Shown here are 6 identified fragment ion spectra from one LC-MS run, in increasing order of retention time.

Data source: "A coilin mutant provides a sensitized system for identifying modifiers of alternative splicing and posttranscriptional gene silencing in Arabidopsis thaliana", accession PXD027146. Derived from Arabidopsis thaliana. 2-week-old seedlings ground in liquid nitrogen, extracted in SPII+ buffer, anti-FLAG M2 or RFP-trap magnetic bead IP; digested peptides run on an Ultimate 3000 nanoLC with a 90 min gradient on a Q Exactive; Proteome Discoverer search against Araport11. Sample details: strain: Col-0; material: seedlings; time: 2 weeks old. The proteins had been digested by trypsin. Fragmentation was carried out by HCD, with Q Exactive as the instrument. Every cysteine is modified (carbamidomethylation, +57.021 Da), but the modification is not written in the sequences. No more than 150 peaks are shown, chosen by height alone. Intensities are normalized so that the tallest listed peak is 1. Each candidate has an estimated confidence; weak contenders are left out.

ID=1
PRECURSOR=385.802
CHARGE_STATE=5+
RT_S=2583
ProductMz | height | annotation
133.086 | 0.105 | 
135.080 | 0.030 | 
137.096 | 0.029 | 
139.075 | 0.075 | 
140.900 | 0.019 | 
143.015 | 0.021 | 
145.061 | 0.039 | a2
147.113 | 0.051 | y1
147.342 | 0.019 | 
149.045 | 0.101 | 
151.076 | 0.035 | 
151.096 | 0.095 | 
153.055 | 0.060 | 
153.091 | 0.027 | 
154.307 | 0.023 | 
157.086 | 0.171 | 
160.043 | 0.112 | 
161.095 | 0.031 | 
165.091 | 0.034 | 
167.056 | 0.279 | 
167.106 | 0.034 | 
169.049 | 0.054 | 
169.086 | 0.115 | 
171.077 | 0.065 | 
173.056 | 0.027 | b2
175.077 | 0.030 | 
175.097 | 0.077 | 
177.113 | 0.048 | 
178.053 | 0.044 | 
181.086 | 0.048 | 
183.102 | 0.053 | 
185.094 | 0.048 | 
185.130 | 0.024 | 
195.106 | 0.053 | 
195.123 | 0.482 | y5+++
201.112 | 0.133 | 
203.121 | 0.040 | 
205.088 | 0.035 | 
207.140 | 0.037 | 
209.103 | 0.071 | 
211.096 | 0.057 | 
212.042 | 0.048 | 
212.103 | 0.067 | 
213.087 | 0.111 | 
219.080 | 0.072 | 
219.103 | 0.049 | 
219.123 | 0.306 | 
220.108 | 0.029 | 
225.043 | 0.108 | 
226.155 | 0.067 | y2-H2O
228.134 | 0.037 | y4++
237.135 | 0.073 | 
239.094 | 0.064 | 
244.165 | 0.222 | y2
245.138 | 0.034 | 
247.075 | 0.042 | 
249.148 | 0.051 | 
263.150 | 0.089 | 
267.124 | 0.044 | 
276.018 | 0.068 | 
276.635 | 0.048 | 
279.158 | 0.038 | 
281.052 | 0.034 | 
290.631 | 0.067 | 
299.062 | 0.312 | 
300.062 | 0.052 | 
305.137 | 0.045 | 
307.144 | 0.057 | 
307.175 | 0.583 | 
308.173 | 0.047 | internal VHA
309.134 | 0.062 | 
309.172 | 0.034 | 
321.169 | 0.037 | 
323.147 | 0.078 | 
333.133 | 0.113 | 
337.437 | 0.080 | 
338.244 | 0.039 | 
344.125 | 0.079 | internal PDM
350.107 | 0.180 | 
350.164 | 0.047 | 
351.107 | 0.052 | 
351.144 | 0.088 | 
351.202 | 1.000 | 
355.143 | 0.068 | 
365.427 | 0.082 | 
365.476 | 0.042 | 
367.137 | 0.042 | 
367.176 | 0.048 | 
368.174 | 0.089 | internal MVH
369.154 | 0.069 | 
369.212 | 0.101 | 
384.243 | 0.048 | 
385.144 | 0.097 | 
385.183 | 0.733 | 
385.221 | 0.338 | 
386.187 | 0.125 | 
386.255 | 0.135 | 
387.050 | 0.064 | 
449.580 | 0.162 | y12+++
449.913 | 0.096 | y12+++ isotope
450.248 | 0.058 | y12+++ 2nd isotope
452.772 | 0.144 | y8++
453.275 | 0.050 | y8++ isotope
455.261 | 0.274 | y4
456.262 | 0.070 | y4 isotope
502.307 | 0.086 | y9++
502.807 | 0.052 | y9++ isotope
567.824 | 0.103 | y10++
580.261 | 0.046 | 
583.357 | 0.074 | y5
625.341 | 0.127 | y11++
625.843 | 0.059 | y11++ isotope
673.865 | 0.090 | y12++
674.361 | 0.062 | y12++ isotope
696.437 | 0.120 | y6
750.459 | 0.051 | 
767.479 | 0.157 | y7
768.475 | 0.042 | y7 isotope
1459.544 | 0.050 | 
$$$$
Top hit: DGMKFPDMVHALKPNPK
Probability: 0.99
Runners-up: -
Theoretical neutral mass: 1923.9699 Da

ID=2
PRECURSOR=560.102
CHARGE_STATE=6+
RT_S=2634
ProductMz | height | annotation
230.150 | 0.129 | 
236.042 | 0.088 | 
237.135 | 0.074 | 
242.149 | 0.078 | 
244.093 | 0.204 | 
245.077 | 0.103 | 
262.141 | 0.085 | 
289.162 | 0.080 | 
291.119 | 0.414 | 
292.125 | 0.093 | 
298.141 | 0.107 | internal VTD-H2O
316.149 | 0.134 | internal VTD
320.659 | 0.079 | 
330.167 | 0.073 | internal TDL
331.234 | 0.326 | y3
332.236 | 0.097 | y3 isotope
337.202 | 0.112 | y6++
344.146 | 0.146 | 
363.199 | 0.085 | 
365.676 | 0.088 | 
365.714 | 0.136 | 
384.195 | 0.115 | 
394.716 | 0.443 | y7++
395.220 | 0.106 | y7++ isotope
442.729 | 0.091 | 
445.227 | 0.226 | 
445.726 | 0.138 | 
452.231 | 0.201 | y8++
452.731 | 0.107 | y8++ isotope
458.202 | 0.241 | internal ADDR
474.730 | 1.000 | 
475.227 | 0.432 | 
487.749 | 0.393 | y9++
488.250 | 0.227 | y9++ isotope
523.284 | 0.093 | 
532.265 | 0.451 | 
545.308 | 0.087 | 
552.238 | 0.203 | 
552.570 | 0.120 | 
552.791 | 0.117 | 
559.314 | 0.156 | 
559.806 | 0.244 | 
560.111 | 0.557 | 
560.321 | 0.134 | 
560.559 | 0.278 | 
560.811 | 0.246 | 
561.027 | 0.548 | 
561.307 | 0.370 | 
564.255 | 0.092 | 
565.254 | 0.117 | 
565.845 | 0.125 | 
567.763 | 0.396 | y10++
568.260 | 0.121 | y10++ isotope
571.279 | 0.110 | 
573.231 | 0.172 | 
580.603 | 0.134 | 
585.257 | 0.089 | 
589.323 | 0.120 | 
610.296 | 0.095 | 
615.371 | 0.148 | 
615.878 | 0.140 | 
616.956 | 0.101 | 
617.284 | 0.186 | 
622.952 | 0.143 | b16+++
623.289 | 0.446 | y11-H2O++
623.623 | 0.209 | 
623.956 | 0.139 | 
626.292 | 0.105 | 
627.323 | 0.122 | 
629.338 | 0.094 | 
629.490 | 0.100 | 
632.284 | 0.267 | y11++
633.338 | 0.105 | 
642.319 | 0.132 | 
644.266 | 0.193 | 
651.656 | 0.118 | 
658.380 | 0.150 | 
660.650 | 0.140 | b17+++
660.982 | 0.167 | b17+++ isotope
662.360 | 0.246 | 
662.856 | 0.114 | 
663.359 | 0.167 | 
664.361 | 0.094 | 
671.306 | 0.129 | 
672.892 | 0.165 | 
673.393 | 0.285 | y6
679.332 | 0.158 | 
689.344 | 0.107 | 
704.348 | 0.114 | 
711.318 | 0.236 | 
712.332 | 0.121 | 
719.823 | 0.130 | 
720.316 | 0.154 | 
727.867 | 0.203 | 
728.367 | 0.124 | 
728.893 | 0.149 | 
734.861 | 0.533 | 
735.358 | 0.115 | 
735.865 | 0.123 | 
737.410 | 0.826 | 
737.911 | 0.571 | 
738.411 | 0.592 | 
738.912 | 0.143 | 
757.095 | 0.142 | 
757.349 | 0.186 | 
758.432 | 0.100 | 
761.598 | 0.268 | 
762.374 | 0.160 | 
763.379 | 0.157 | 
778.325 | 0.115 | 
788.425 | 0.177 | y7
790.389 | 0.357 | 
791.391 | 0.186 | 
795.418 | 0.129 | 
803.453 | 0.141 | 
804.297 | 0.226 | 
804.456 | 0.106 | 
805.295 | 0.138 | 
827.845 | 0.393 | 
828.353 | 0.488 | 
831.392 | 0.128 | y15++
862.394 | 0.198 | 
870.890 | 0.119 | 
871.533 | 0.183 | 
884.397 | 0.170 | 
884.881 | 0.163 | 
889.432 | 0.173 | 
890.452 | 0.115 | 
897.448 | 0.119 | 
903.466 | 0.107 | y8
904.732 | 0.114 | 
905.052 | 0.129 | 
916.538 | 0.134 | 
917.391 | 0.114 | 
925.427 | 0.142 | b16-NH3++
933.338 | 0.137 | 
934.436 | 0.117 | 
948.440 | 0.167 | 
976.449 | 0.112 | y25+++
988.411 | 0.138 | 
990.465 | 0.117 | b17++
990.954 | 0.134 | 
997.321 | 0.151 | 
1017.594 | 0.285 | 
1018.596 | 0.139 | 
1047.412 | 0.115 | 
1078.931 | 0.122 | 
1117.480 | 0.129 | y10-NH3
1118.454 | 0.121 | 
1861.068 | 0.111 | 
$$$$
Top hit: LVTDLTKVHTECCHGDLLECADDRADLAK
Probability: 0.90
Runners-up: -
Theoretical neutral mass: 3354.5643 Da | Source protein: Albumin (ALB, P02768) | Location: 258-286 | Species: Homo sapiens

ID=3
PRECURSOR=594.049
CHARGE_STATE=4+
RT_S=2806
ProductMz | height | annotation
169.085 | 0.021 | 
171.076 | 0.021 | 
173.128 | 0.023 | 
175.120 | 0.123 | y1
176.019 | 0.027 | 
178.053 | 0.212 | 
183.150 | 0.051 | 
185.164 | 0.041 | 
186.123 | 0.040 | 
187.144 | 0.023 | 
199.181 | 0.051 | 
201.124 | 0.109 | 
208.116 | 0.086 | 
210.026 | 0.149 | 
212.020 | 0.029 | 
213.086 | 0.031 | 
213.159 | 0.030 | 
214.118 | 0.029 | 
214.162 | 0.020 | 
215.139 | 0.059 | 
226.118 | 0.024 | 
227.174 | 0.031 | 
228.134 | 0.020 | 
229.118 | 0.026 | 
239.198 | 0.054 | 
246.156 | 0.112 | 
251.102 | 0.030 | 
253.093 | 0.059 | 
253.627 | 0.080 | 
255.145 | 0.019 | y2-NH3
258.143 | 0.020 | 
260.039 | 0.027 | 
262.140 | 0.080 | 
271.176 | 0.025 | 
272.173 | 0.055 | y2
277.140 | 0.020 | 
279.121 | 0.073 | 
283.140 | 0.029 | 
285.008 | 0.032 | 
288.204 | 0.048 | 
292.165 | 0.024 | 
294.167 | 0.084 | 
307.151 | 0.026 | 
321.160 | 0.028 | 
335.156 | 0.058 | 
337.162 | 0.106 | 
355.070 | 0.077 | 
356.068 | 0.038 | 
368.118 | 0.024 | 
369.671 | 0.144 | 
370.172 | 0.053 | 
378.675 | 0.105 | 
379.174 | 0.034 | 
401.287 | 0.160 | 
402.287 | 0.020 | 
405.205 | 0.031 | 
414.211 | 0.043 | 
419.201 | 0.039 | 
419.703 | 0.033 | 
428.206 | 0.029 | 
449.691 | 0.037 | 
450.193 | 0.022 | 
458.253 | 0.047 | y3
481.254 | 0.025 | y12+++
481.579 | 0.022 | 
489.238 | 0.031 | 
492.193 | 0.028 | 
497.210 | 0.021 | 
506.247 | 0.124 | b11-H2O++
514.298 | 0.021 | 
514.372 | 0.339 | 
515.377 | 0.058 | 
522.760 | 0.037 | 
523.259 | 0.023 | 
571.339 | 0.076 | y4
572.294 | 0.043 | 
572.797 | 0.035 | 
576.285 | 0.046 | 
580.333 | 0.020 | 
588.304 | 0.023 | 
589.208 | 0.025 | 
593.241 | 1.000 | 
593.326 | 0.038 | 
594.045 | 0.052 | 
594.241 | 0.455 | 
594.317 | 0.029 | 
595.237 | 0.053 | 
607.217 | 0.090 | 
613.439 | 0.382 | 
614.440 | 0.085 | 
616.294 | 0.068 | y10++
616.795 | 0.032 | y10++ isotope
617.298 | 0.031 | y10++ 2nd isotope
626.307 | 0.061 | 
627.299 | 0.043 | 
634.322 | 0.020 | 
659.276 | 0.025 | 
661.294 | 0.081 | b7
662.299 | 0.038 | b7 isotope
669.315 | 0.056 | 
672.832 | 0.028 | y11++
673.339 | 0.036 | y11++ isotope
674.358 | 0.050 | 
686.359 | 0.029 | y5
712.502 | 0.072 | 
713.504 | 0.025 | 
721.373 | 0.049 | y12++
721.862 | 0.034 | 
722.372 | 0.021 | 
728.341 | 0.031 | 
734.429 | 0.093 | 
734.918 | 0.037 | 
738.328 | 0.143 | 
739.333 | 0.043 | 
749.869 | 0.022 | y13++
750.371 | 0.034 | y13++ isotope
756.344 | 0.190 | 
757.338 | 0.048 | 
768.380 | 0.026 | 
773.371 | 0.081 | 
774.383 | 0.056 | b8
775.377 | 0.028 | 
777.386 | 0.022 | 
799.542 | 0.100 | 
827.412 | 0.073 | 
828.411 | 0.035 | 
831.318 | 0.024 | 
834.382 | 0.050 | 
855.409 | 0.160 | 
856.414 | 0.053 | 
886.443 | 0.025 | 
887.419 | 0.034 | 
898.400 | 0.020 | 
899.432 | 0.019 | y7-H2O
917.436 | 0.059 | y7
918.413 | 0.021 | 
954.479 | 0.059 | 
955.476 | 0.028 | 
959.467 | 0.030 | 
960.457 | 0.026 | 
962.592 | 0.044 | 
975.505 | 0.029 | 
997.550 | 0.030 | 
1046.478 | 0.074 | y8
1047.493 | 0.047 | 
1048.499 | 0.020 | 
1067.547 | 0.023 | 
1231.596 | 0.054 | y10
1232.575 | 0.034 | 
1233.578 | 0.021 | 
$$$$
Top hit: GEMKGSAITGPIGKECADLWPR
Probability: 0.90
Runners-up: -
Theoretical neutral mass: 2372.1617 Da

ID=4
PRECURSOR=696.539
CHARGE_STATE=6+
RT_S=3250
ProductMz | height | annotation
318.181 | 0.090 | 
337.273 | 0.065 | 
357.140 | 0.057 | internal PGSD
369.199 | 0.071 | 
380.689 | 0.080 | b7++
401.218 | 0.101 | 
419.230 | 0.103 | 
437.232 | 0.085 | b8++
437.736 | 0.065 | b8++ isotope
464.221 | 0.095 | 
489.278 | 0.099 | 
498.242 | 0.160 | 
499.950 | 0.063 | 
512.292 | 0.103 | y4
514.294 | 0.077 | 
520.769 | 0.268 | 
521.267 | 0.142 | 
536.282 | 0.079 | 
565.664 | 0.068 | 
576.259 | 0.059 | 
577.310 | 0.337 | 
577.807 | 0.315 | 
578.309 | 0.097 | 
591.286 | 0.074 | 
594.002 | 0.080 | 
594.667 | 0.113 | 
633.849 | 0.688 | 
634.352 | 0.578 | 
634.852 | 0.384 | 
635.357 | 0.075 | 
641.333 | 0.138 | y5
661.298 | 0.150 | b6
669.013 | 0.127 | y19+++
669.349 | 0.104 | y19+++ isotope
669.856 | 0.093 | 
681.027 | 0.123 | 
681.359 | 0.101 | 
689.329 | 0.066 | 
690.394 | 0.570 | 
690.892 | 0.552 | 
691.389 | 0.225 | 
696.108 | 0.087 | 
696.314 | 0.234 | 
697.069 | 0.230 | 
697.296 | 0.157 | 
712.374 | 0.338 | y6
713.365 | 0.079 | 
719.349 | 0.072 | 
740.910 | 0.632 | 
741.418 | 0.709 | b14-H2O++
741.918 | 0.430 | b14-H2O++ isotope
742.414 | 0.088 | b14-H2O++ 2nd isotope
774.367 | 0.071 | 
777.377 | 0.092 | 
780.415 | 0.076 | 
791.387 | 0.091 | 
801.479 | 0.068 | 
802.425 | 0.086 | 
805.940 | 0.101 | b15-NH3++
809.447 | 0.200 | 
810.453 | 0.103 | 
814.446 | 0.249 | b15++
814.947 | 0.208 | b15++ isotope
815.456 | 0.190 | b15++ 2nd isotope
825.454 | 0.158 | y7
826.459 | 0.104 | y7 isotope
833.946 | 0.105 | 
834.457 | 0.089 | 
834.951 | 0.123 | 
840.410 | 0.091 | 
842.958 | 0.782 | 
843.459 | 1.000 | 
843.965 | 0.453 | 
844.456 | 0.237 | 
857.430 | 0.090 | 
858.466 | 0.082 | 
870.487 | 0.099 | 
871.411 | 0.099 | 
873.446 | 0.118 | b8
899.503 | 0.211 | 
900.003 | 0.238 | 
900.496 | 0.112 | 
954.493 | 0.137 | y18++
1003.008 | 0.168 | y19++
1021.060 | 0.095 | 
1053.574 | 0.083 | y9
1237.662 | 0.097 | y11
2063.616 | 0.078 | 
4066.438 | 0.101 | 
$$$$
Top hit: ALSDHHVLLEGTLLKPNMVTPGSDSPKVSPEVIAEHTVR
Probability: 0.90
Runners-up: -
Theoretical neutral mass: 4173.1892 Da

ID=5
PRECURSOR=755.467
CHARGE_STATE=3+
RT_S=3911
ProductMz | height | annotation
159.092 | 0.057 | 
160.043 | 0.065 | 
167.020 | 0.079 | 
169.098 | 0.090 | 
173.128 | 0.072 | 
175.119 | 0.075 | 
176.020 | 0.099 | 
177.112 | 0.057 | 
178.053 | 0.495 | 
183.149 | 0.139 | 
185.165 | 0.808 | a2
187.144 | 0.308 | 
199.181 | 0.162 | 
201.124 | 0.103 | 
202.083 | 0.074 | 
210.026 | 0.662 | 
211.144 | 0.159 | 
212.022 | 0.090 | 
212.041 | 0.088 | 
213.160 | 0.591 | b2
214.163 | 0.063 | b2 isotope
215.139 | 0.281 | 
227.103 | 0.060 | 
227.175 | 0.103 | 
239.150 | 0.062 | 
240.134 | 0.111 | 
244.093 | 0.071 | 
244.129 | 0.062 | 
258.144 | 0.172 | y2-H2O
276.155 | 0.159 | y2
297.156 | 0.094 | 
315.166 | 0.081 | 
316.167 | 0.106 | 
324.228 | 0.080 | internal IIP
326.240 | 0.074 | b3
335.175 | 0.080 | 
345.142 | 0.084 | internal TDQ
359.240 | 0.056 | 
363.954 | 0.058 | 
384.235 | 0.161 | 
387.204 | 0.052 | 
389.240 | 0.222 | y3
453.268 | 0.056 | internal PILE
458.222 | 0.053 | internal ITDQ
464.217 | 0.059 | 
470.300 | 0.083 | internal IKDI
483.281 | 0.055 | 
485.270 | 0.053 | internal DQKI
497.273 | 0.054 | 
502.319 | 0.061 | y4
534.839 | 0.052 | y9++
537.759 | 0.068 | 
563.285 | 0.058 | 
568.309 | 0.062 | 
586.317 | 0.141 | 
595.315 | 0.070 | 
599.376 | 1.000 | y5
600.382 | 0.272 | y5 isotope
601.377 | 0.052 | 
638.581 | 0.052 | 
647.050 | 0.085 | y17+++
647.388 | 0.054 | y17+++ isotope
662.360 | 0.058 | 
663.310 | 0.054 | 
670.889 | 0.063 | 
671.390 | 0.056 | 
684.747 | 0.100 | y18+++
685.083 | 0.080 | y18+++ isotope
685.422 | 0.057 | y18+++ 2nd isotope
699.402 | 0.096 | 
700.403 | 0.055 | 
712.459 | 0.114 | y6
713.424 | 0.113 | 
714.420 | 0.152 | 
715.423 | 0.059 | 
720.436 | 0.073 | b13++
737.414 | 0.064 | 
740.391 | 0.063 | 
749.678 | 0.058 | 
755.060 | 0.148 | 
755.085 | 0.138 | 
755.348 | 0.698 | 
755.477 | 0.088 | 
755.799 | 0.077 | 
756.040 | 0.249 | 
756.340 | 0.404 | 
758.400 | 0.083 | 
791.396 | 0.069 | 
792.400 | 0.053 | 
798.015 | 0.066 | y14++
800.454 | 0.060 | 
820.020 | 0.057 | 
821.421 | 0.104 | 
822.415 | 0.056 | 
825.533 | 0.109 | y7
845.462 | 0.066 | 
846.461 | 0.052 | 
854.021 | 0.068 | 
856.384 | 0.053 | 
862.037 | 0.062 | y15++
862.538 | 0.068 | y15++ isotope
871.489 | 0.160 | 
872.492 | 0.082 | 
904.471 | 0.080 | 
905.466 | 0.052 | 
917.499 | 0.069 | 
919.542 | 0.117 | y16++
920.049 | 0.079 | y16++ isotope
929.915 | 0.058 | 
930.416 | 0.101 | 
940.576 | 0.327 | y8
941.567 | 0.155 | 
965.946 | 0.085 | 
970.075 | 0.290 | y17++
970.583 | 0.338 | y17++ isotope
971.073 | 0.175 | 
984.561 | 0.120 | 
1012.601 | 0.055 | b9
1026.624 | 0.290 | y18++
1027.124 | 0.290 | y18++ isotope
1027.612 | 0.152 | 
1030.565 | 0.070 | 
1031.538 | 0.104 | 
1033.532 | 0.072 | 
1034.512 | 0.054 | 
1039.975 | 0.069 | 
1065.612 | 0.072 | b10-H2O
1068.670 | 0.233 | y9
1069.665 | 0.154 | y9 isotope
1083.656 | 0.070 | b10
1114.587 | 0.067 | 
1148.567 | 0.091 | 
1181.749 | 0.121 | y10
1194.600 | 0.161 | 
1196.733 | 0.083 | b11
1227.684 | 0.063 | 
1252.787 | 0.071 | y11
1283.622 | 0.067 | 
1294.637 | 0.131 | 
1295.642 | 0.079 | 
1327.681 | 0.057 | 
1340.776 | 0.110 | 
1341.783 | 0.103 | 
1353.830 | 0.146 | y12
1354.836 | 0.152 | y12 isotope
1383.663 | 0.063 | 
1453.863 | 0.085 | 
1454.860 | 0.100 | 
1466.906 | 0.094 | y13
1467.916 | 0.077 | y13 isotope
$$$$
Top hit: VLITDQKITAIKDIIPILEK
Probability: 0.99
Runners-up: -
Theoretical neutral mass: 2263.3767 Da

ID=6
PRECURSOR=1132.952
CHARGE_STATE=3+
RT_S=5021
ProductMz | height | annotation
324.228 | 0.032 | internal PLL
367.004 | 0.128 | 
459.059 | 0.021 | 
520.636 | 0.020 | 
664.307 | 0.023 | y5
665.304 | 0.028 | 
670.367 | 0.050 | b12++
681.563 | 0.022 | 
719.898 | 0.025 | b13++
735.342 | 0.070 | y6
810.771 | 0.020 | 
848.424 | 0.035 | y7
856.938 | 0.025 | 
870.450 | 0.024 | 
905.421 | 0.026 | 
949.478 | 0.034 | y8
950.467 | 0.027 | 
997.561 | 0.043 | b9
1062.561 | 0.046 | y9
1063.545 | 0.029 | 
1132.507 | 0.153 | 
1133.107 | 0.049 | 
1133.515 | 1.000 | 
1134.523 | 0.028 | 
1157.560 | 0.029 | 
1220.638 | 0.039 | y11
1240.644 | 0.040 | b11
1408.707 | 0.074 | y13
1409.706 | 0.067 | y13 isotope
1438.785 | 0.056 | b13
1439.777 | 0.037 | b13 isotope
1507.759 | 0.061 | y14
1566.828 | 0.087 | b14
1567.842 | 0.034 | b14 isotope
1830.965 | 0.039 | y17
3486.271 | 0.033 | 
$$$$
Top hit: KGQITNILEENVVQPLLVSTSAITLATECVR
Probability: 0.90
Runners-up: -
Theoretical neutral mass: 3395.8334 Da